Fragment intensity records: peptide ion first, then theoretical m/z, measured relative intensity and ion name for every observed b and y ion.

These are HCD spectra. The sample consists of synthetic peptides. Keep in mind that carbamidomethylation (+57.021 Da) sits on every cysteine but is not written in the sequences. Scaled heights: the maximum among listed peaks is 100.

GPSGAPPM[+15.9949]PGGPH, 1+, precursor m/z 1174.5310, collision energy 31
464.2252	96	y5
467.2249	8	b6
611.2606	9	y6
708.3134	11	y7
711.3130	25	b8
805.3661	100	y8
922.4088	9	b11
933.4247	8	y10
1020.4567	11	y11

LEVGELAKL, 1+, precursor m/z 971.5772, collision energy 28
243.1339	39	b2
260.1969	52	y2
331.2340	38	y3
342.2024	19	b3
399.2238	52	b4
444.3181	58	y4
528.2664	100	b5
573.3607	16	y5
630.3821	57	y6
641.3505	84	b6
712.3876	99	b7
729.4505	92	y7
840.4825	58	b8
858.4931	38	y8

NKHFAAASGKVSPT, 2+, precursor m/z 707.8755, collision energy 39
120.0655	2	y1
217.1183	100	y2
243.1452	16	b2
304.1503	21	y3
380.2041	8	b3
506.7698	2	b10²⁺
527.2725	10	b4
531.3137	2	y5
556.3040	2	b11²⁺
586.8066	2	y12²⁺
588.3351	2	y6
598.3096	7	b5
669.3467	7	b6
675.3672	2	y7
740.3839	6	b7
746.4043	2	y8
817.4414	2	y9
827.4158	4	b8
884.4373	5	b9
888.4785	4	y10
1012.5323	3	b10
1035.5470	3	y11
1111.6007	2	b11
1198.6327	1	b12

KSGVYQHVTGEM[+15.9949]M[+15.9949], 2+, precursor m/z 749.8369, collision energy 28
166.0532	61	y1
313.0887	69	y2
372.2242	32	b4
499.1527	35	y4
535.2875	16	b5
593.7962	22	b11²⁺
600.2004	75	y5
663.3461	29	b6
667.3139	100	b12²⁺
699.2688	32	y6
800.4050	44	b7
836.3277	31	y7
899.4734	81	b8
1000.5211	51	b9
1127.4496	19	y9
1186.5851	40	b11
1370.5715	13	y12

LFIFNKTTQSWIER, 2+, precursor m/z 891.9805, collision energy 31
175.1190	27	y1
261.1598	98	b2
304.1616	15	y2
374.2438	36	b3
417.2456	9	y3
574.8066	12	y9²⁺
631.8280	10	y10²⁺
690.3569	22	y5
705.3622	38	y11²⁺
761.9042	33	y12²⁺
818.4155	20	y6
835.4385	12	y13²⁺
864.4978	13	b7
919.4632	56	y7
1020.5109	100	y8
1148.6058	36	y9
1262.6488	41	y10
1409.7172	44	y11
1522.8013	11	y12

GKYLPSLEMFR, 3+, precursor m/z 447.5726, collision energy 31
175.1190	31	y1
186.1237	12	b2
280.1656	5	b5²⁺
322.1874	30	y2
349.1870	10	b3
440.2233	3	y7²⁺
453.2278	66	y3
462.2711	35	b4
582.2704	100	y4
646.3559	20	b6
695.3545	25	y5
782.3865	20	y6
879.4393	3	y7

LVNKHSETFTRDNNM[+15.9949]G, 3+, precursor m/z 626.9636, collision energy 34
213.1598	62	b2
223.0747	25	y2
327.2027	18	b3
404.7192	15	b7²⁺
455.2976	9	b4
592.3566	6	b5
679.3886	7	b6
712.7966	17	y12²⁺
714.8651	15	b12²⁺
722.2886	7	y6
771.8866	53	b13²⁺
776.8441	7	y13²⁺
823.3363	24	y7
828.9081	100	b14²⁺
833.8655	18	y14²⁺
970.4047	13	y8
1071.4524	16	y9
1287.5270	16	y11

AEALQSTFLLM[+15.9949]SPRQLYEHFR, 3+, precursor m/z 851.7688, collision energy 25
175.1190	2	y1
201.0870	34	b2
272.1241	73	b3
385.2082	23	b4
459.2463	2	y3
513.2667	12	b5
600.2988	3	b6
623.3280	5	y9²⁺
666.8440	10	y10²⁺
701.3464	2	b7
740.3617	14	y11²⁺
796.9037	21	y12²⁺
848.4149	1	b8
853.4458	22	y13²⁺
926.9800	32	y14²⁺
961.4989	2	b9
977.5038	35	y15²⁺
1021.0198	100	y16²⁺
1085.0491	73	y17²⁺
1141.5912	13	y18²⁺
1177.1097	14	y19²⁺

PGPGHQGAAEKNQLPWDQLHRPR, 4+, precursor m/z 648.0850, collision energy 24
155.0815	21	b2
175.1190	8	y1
272.1717	6	y2
351.6695	7	b8²⁺
403.7408	39	y6²⁺
446.2146	12	b5
451.7094	7	b10²⁺
515.7569	24	b11²⁺
520.6111	7	y12³⁺
563.3095	17	y13³⁺
572.7783	13	b12²⁺
595.2885	7	b17³⁺
602.8203	100	y9²⁺
606.3237	6	y14³⁺
659.3624	28	y10²⁺
672.6889	7	y17³⁺
693.3497	33	b14²⁺
715.3751	19	y18³⁺
723.3917	24	y11²⁺
741.8760	9	b15²⁺
761.0614	11	y19³⁺
773.3689	8	b9
773.3894	8	b21³⁺
780.4131	59	y12²⁺
812.4195	34	y21³⁺
831.4266	40	y22³⁺
892.4291	13	b17²⁺
902.4115	8	b10

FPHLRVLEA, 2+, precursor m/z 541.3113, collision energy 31
219.0975	2	y2
245.1284	8	b2
326.1899	2	b5²⁺
375.7241	2	b6²⁺
382.1874	4	b3
419.2507	100	y7²⁺
432.2661	6	b7²⁺
467.7771	41	y8²⁺
496.7874	4	b8²⁺
587.3511	9	y5
700.4352	35	y6
750.4410	3	b6
837.4941	42	y7
863.5250	3	b7
934.5469	9	y8

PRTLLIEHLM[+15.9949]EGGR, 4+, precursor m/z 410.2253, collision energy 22
127.5842	1	b2²⁺
175.1190	1	y1
178.1080	2	b3²⁺
209.6059	1	y4²⁺
232.1404	1	y2
234.6501	11	b4²⁺
254.1611	3	b2
283.1236	1	y5²⁺
289.1619	6	y3
291.1921	11	b5²⁺
320.8590	1	b8³⁺
339.6656	3	y6²⁺
347.7342	1	b6²⁺
353.1747	10	y9³⁺
355.2088	8	b3
358.5537	1	b9³⁺
390.8694	5	y10³⁺
407.5655	3	b10³⁺
408.1951	23	y7²⁺
412.2554	1	b7²⁺
418.2045	8	y4
428.5641	1	y11³⁺
450.5797	1	b11³⁺
468.2929	59	b4
472.7164	38	y8²⁺
480.7849	6	b8²⁺
514.2803	4	y13³⁺
529.2584	100	y9²⁺
537.3269	2	b9²⁺
565.2399	6	y5
581.3770	30	b5
585.8004	28	y10²⁺
610.8446	3	b10²⁺
642.3425	1	y11²⁺
675.3659	1	b11²⁺
678.3239	6	y6
692.8663	1	y12²⁺
694.4610	1	b6
815.3829	2	y7
823.5036	2	b7
944.4254	1	y8

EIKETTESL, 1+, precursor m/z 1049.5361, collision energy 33
132.1019	7	y1
219.1339	9	y2
243.1339	14	b2
371.2289	40	b3
500.2715	100	b4
601.3192	43	b5
702.3668	11	b6
807.4094	64	y7
831.4094	17	b7

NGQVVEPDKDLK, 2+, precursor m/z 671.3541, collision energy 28
147.1128	38	y1
172.0717	6	b2
260.1969	59	y2
300.1302	100	b3
375.2238	8	y3
399.1987	31	b4
503.3188	9	y4
614.3326	12	y11²⁺
627.3097	13	b6
715.3985	67	y6
844.4411	47	y7
943.5095	99	y8
1042.5779	68	y9
1082.5112	39	b10
1195.5953	12	b11